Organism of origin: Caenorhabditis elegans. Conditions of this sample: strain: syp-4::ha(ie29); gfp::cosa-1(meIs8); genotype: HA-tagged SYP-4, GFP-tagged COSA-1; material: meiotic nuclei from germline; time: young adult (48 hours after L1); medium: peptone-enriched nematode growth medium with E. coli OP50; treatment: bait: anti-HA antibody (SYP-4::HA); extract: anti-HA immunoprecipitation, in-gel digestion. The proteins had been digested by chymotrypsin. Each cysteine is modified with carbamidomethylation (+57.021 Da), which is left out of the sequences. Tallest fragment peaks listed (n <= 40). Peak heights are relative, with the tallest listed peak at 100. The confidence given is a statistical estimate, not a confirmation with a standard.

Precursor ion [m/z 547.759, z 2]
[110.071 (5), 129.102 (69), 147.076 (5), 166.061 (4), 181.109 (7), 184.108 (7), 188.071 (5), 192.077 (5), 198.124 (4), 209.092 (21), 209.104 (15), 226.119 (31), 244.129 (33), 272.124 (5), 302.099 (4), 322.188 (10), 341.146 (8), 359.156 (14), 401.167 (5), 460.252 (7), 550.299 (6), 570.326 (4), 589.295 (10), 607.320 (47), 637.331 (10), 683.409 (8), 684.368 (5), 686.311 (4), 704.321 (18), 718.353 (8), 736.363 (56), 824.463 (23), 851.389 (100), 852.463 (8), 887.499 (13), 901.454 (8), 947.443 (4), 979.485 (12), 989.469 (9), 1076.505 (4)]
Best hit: DKDEGVERF (confidence 99%)
PTMs: none
Molecular formula: C46H71N13O18
Calculated monoisotopic mass: 1093.5040 Da
Intensity explained: 54%
Bond coverage: 6 of 8
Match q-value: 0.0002
Protein match: Beta-lactamase-like protein 2 homolog (Y53F4B.39, Q95Q18)
Residues: 109-117
Taxon: Caenorhabditis elegans
Observed mass: 1093.503 Da
Peak labels:
851.389	y7
736.363	y6
607.320	y5
244.129	b2
226.119	b2-H2O
359.156	b3
979.485	y8
322.188	y2
718.353	y6-H2O
341.146	b3-H2O
550.299	y4
401.167	DEGV internal
302.099	DEG internal